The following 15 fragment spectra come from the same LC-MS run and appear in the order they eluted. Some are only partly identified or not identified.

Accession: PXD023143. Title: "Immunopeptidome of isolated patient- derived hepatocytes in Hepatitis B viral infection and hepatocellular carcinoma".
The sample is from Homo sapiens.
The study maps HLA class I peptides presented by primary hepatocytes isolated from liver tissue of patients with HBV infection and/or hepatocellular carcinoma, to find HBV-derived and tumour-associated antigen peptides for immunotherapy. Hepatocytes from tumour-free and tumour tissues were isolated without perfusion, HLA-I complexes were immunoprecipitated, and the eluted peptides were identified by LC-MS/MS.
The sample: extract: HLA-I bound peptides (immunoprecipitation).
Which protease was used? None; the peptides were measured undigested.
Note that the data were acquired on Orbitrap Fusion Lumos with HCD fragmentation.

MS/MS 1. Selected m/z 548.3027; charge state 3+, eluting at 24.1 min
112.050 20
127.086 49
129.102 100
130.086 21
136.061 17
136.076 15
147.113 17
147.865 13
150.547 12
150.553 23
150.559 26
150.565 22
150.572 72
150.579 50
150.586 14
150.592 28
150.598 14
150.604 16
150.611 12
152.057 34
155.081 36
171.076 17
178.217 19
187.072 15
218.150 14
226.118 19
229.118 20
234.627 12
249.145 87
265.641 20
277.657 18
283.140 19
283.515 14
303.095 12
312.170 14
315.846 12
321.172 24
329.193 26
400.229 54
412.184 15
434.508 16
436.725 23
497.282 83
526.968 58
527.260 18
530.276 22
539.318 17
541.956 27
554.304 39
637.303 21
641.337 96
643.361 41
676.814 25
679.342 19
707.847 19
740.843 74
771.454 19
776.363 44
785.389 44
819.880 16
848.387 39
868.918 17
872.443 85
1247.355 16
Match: KTYHLKDPQKNATV
Estimated confidence: 60%
Annotated peaks: immonium Y = 136.08 | b_4^2 = 265.64 | y_8^2 = 436.73 | b_4 = 530.28 | b_5 = 643.36 | b_6 = 771.45 | y_8 = 872.44

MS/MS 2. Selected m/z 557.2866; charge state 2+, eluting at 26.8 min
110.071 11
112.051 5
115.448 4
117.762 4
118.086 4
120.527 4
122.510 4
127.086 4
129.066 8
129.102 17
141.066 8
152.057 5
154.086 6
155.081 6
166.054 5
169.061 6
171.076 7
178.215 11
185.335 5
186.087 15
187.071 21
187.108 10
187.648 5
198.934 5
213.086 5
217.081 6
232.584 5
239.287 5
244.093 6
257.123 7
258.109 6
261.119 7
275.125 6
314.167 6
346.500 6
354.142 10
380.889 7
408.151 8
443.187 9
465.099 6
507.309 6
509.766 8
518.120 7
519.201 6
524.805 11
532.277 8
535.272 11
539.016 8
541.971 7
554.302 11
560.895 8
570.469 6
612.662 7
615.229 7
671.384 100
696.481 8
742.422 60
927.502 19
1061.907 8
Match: GEGQAPTRQAV
Estimated confidence: 99%
PTMs: none; Source protein: Acetyl-CoA acetyltransferase, mitochondrial (ACAT1, P24752); Species: Homo sapiens
Annotated peaks: y_1 = 118.09 | b_2-18 = 169.06 | b_2 = 187.07 | b_3 = 244.09 | int(GQA) = 257.12 | b_4-18 = 354.14 | b_5 = 443.19 | int(PTRQA) = 554.30 | y_6 = 671.38 | y_7 = 742.42 | y_9 = 927.50

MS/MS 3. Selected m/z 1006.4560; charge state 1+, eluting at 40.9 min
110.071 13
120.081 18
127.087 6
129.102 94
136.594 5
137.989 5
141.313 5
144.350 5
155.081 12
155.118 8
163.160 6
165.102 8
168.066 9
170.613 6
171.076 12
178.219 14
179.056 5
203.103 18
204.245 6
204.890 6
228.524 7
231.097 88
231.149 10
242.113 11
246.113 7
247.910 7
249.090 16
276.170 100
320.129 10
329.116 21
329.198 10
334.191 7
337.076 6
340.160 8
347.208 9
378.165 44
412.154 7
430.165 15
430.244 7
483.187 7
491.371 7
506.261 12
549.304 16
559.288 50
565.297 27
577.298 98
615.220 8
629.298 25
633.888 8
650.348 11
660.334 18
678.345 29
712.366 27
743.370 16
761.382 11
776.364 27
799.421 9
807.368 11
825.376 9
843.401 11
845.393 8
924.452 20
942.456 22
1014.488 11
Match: TEFKATM(ox)Y
Estimated confidence: 99%
PTMs: oxidation on M7; Source protein: Interferon-induced protein with tetratricopeptide repeats 3 (IFIT3, O14879); Species: Homo sapiens
Annotated peaks: immonium F = 120.08 | a_2 = 203.10 | b_2 = 231.10 | int(TM(ox)) = 249.09 | int(FK) = 276.17 | int(ATM(ox)) = 320.13 | y_2 = 329.12 | int(FKA) = 347.21 | b_3 = 378.17 | y_3-18 = 412.15 | y_3 = 430.17 | y_4-18 = 483.19 | b_4 = 506.26 | a_5 = 549.30 | b_5-18 = 559.29 | y_5-64 = 565.30 | b_5 = 577.30 | y_5 = 629.30 | a_6 = 650.35 | b_6-18 = 660.33 | b_6 = 678.35 | y_6-64 = 712.37 | b_7-64 = 761.38 | y_6 = 776.36 | b_7-18 = 807.37 | b_7 = 825.38 | p-64 = 942.46

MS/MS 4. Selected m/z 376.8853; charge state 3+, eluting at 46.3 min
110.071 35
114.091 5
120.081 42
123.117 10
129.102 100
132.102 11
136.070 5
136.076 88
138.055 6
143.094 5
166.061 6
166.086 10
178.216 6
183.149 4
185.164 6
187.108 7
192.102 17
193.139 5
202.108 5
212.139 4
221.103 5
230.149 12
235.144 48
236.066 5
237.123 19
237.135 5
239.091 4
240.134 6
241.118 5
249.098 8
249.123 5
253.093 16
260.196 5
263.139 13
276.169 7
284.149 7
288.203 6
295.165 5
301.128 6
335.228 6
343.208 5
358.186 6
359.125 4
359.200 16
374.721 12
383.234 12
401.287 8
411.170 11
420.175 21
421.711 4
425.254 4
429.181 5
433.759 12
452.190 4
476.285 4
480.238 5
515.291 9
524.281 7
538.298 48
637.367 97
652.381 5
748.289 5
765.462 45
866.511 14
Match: VYTKVSRYL
Estimated confidence: 99%
PTMs: none; Source protein: Vitamin K-dependent protein C (PROC, P04070); Species: Homo sapiens
Annotated peaks: y_1-18 = 114.09 | y_1 = 132.10 | immonium Y = 136.08 | int(VS) = 187.11 | int(TK-18) = 212.14 | int(TK) = 230.15 | a_2 = 235.14 | b_2 = 263.14 | y_2 = 295.17 | int(VSR) = 343.21 | y_6-17^2 = 374.72 | y_6^2 = 383.23 | y_7^2 = 433.76 | y_8^2 = 515.29 | y_4 = 538.30 | y_5 = 637.37 | y_6 = 765.46 | y_7 = 866.51

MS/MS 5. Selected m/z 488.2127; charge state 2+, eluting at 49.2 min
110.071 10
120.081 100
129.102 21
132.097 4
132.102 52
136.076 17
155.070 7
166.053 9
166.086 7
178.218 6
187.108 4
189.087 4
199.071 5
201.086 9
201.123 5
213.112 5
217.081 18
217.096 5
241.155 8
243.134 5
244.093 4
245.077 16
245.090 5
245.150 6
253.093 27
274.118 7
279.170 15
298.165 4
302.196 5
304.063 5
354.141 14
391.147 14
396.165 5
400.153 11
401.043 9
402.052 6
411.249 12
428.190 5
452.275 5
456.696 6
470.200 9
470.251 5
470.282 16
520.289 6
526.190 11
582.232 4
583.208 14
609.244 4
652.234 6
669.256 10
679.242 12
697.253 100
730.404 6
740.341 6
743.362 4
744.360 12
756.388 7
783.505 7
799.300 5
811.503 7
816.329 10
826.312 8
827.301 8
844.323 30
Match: DHTGDGNFI
Estimated confidence: 99%
PTMs: none; Source protein: Neuropilin-1 (NRP1, O14786); Species: Homo sapiens
Annotated peaks: immonium H = 110.07 | immonium F = 120.08 | y_1 = 132.10 | b_2 = 253.09 | y_2 = 279.17 | b_3 = 354.14 | b_5 = 526.19 | b_6 = 583.21 | a_7 = 669.26 | b_7-18 = 679.24 | b_7 = 697.25 | a_8 = 816.33 | b_8-18 = 826.31 | b_8-17 = 827.30 | b_8 = 844.32

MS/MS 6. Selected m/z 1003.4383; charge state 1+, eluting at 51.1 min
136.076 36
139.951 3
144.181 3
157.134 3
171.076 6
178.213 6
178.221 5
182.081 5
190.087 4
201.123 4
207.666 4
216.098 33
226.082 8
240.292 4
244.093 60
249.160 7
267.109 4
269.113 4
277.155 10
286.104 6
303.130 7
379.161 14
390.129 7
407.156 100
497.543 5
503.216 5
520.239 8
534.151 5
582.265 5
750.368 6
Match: NEYLSQSY
Estimated confidence: 99%
PTMs: none; Source protein: Ras GTPase-activating-like protein IQGAP1 (IQGAP1, P46940); Species: Homo sapiens
Annotated peaks: immonium Y = 136.08 | y_1 = 182.08 | int(LS) = 201.12 | a_2 = 216.10 | b_2 = 244.09 | int(YL-28) = 249.16 | y_2 = 269.11 | int(YL) = 277.16 | int(SQS) = 303.13 | a_3 = 379.16 | b_3 = 407.16 | b_4-17 = 503.22 | b_4 = 520.24

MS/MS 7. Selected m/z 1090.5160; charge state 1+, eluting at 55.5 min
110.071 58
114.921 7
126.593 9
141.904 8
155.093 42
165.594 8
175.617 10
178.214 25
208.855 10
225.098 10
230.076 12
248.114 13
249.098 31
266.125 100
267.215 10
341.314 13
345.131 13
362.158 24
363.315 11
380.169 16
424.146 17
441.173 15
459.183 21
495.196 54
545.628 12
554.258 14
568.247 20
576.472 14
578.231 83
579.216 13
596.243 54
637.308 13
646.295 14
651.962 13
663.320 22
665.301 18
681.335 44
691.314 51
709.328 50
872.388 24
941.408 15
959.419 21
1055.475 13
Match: HQNDTIYSL
Estimated confidence: 99%
PTMs: none; Source protein: Cytochrome P450 4A11 (CYP4A11, Q02928); Species: Homo sapiens
Annotated peaks: immonium H = 110.07 | int(ND) = 230.08 | b_2 = 266.13 | b_3 = 380.17 | int(QNDT) = 459.18 | b_4 = 495.20 | a_5 = 568.25 | b_5-18 = 578.23 | b_5-17 = 579.22 | b_5 = 596.24 | a_6 = 681.34 | b_6-18 = 691.31 | b_6 = 709.33 | b_7 = 872.39 | b_8-18 = 941.41 | b_8 = 959.42

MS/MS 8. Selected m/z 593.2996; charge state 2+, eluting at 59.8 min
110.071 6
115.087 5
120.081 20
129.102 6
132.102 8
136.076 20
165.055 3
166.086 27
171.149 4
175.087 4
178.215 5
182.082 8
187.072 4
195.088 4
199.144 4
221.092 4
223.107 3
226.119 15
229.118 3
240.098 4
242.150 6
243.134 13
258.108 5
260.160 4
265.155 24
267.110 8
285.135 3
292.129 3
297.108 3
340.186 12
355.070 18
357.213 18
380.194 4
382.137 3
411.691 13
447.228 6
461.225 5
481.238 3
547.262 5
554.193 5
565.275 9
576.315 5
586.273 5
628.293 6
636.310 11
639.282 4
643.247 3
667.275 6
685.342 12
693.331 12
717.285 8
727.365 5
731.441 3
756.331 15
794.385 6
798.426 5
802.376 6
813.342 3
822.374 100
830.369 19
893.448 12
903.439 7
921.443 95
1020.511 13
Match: GHPSSVAGEVVF
Estimated confidence: 99%
PTMs: none; Source protein: Carbamoyl-phosphate synthase [ammonia], mitochondrial (CPS1, P31327); Species: Homo sapiens
Annotated peaks: immonium H = 110.07 | immonium F = 120.08 | y_1 = 166.09 | int(VV-28) = 171.15 | int(GE) = 187.07 | b_2 = 195.09 | int(VV) = 199.14 | int(EV) = 229.12 | int(AGE-18) = 240.10 | int(AGE) = 258.11 | y_2 = 265.16 | b_9^2 = 411.69 | b_10^2 = 461.23 | b_6-18 = 547.26 | b_6 = 565.28 | b_7 = 636.31 | b_8 = 693.33 | a_9 = 794.39 | b_9 = 822.37 | a_10 = 893.45 | b_10-18 = 903.44 | b_10 = 921.44 | b_11 = 1020.51

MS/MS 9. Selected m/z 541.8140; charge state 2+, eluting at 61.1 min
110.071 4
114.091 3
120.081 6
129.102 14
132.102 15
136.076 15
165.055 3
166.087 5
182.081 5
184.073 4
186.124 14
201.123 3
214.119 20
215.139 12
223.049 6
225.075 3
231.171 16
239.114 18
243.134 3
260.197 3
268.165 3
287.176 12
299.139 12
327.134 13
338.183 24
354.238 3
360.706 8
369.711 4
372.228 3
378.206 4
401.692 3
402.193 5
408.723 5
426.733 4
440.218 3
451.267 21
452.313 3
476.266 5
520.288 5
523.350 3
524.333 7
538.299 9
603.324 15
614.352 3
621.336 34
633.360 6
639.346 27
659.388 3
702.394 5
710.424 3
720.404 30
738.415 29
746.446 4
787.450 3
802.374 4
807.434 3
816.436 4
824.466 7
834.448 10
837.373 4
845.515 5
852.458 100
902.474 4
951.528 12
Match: THVLSTVNVI
Estimated confidence: 99%
PTMs: none; Source protein: Adhesion G protein-coupled receptor F5 (ADGRF5, Q8IZF2); Species: Homo sapiens
Annotated peaks: immonium H = 110.07 | y_1-18 = 114.09 | y_1 = 132.10 | int(VN-28) = 186.12 | int(LS) = 201.12 | int(VN) = 214.12 | y_2 = 231.17 | b_2 = 239.11 | b_3 = 338.18 | b_7-18^2 = 360.71 | b_7^2 = 369.71 | b_8^2 = 426.73 | b_4 = 451.27 | b_9^2 = 476.27 | b_5-18 = 520.29 | b_5 = 538.30 | y_6-18 = 614.35 | b_6-18 = 621.34 | b_6 = 639.35 | a_7 = 710.42 | b_7-18 = 720.40 | b_7 = 738.42 | a_8 = 824.47 | b_8-18 = 834.45 | b_8 = 852.46 | b_9 = 951.53

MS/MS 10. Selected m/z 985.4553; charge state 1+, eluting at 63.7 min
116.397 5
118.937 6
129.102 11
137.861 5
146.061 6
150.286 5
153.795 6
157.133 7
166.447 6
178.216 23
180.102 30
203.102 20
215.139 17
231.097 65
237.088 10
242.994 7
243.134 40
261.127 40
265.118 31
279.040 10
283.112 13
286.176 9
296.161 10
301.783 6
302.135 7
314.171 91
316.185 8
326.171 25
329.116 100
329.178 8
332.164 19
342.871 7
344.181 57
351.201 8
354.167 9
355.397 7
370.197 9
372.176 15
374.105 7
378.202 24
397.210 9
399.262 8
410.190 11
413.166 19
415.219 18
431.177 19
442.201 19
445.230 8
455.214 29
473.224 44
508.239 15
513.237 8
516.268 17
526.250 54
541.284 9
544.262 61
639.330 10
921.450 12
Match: TELEAIM(ox)Y
Estimated confidence: 99%
PTMs: oxidation on M7; Source protein: Peroxisomal multifunctional enzyme type 2 (HSD17B4, P51659); Species: Homo sapiens
Annotated peaks: a_2 = 203.10 | int(EL-28) = 215.14 | b_2 = 231.10 | int(EL) = 243.13 | int(IM(ox)) = 261.13 | y_2-64 = 265.12 | int(LEA-18) = 296.16 | int(LEA) = 314.17 | a_3 = 316.19 | y_2 = 329.12 | int(AIM(ox)) = 332.16 | b_3 = 344.18 | int(ELE-18) = 354.17 | int(ELE) = 372.18 | y_3-64 = 378.20 | y_3 = 442.20 | a_4 = 445.23 | b_4-18 = 455.21 | b_4 = 473.22 | y_4 = 513.24 | a_5 = 516.27 | b_5-18 = 526.25 | b_5 = 544.26 | b_6-18 = 639.33 | p-64 = 921.45

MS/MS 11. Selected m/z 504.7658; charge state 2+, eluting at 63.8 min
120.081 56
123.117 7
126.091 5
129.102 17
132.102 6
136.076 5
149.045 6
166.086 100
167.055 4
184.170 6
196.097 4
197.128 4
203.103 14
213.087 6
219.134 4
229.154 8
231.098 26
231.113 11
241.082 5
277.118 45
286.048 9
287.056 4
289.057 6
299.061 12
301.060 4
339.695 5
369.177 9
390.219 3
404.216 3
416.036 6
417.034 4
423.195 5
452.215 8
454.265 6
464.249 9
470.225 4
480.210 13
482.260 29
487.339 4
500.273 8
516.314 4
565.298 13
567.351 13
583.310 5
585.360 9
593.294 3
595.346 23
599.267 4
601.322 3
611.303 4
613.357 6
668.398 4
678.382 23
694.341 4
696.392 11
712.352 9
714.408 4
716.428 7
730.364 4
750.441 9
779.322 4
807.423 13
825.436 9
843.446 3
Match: EEKILTEF
Estimated confidence: 99%
PTMs: none; Source protein: Chromodomain-helicase-DNA-binding protein 8 (CHD8, Q9HCK8); Species: Homo sapiens
Annotated peaks: immonium F = 120.08 | y_1 = 166.09 | a_2 = 231.10 | b_2-18 = 241.08 | y_2-18 = 277.12 | b_3-18 = 369.18 | b_4-18 = 482.26 | b_4 = 500.27 | a_5 = 585.36 | b_5-18 = 595.35 | b_5 = 613.36 | b_6-18 = 696.39 | b_6 = 714.41 | y_6 = 750.44 | b_7-18 = 825.44 | b_7 = 843.45

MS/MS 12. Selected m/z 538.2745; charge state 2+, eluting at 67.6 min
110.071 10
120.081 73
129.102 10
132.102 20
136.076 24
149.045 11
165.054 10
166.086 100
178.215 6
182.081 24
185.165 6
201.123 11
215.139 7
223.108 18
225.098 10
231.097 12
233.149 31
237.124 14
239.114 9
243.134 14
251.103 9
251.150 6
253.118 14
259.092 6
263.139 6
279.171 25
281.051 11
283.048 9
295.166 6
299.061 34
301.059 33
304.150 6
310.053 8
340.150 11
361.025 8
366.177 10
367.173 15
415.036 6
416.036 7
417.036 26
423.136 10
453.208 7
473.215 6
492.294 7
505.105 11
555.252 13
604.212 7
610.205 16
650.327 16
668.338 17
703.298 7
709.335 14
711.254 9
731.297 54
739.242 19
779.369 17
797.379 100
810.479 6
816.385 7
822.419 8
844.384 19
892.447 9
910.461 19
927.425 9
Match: THQTSLELF
Estimated confidence: 99%
PTMs: none; Source protein: Argininosuccinate synthase (ASS1, P00966); Species: Homo sapiens
Annotated peaks: immonium H = 110.07 | immonium F = 120.08 | y_1 = 166.09 | b_2 = 239.11 | y_2 = 279.17 | b_3 = 367.17 | b_5 = 555.25 | b_6-18 = 650.33 | b_6 = 668.34 | b_7-18 = 779.37 | b_7 = 797.38 | b_8-18 = 892.45 | b_8 = 910.46

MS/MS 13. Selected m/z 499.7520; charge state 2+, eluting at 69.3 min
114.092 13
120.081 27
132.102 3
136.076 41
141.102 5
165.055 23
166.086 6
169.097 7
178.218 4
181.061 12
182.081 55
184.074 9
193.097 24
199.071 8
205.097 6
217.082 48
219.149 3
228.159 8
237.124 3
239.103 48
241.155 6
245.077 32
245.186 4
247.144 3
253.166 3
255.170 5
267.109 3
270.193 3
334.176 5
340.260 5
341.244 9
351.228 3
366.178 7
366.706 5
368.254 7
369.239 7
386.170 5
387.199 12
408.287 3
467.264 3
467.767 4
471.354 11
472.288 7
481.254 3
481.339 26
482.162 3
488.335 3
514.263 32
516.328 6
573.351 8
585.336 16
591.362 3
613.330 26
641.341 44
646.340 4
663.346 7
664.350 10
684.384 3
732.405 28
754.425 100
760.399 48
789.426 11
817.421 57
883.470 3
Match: DEIRVFGY
Estimated confidence: 99%
PTMs: none; Source protein: Beta-klotho (KLB, Q86Z14); Species: Homo sapiens
Annotated peaks: immonium F = 120.08 | immonium Y = 136.08 | y_1 = 182.08 | int(FG) = 205.10 | a_2 = 217.08 | int(VF-28) = 219.15 | y_2 = 239.10 | b_2 = 245.08 | int(VF) = 247.14 | int(IR) = 270.19 | y_3 = 386.17 | b_4 = 514.26 | int(IRVF) = 516.33 | a_5 = 585.34 | b_5 = 613.33 | y_5 = 641.34 | a_6 = 732.41 | y_6 = 754.43 | b_6 = 760.40 | a_7 = 789.43 | b_7 = 817.42 | y_7 = 883.47

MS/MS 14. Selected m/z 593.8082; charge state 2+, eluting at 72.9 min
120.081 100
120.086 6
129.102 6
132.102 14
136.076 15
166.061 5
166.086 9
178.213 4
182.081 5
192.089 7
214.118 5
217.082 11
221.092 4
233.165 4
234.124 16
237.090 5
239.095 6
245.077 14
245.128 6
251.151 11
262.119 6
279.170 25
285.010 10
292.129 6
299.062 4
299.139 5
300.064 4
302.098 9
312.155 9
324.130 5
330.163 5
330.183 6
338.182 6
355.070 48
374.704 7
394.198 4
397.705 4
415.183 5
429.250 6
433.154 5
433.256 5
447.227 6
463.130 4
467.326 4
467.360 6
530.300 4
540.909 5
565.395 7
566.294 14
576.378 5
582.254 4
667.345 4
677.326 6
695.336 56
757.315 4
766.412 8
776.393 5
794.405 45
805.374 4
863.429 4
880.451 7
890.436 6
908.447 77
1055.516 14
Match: IHSLDEVNFI
Estimated confidence: 99%
PTMs: none; Source protein: Phosphorylase b kinase regulatory subunit alpha, skeletal muscle isoform (PHKA1, P46020); Species: Homo sapiens
Annotated peaks: immonium F = 120.08 | y_1 = 132.10 | int(VN) = 214.12 | int(DE-28) = 217.08 | int(NF-28) = 234.12 | int(DE) = 245.08 | b_2 = 251.15 | int(NF) = 262.12 | y_2 = 279.17 | b_3 = 338.18 | b_7^2 = 397.71 | b_4-18 = 433.26 | b_5 = 566.29 | a_6 = 667.35 | b_6-18 = 677.33 | b_6 = 695.34 | a_7 = 766.41 | b_7-18 = 776.39 | b_7 = 794.41 | a_8 = 880.45 | b_8-18 = 890.44 | b_8 = 908.45 | b_9 = 1055.52

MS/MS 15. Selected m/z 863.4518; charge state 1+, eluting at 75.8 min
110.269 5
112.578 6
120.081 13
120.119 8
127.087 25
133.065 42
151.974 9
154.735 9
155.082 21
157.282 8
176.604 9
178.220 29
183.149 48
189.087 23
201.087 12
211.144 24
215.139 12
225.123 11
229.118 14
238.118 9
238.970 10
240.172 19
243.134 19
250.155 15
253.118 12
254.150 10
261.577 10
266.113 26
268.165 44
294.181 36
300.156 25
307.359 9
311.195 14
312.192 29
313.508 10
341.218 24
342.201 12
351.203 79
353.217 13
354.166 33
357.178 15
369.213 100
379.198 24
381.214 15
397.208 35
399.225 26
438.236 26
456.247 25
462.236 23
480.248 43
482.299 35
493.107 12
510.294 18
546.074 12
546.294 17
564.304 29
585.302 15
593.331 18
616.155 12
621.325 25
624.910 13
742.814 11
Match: IEGPLTSF
Estimated confidence: 99%
PTMs: none; Source protein: Apolipoprotein B-100 (APOB, P04114); Species: Homo sapiens
Annotated peaks: immonium F = 120.08 | a_2 = 215.14 | b_2 = 243.13 | y_2 = 253.12 | int(GPL) = 268.17 | int(PLT-18) = 294.18 | b_3 = 300.16 | int(PLT) = 312.19 | y_3 = 354.17 | a_4 = 369.21 | b_4-18 = 379.20 | b_4 = 397.21 | int(PLTS) = 399.23 | a_5 = 482.30 | b_5 = 510.29 | y_5-18 = 546.29 | y_5 = 564.30 | b_6-18 = 593.33 | y_6 = 621.33